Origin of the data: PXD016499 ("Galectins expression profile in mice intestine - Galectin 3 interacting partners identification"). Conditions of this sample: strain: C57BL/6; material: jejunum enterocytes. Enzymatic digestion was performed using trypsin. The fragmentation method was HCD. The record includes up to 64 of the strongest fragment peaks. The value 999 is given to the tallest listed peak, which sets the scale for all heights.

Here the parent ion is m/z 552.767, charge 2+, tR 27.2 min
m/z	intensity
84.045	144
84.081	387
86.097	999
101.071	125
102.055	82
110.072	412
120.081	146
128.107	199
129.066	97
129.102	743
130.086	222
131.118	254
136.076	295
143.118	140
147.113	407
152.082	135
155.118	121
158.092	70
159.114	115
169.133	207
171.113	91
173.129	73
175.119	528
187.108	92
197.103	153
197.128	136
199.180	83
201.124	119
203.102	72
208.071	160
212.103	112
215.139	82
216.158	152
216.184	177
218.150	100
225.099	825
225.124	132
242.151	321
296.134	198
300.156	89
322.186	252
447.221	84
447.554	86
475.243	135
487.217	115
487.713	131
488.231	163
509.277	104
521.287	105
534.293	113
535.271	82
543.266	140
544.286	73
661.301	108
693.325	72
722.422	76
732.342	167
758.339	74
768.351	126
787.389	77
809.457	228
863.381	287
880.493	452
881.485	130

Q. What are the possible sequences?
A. LQMAADHYR
ID confidence: near certain, 98%

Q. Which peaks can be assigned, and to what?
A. 84.05 imm Q-NH3 | 86.10 imm L/I | 101.07 imm Q | 110.07 imm H | 136.08 imm Y | 158.09 y(1)-NH3 | 175.12 y(1) | 225.12 b(2)-NH3 | 242.15 b(2) | 475.24 y(3) | 487.22 y(8)-H2O 2+ | 487.71 y(8)-NH3 2+ | 661.30 y(5) | 732.34 y(6) | 863.38 y(7)

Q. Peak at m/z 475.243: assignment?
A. m/z 475.243 is due to y(3), that is, the last 3 residues (HYR), charge 1+.

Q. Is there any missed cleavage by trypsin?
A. It has none.

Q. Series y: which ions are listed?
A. y1, y3, y5, y6 and y7.

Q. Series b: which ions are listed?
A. b2.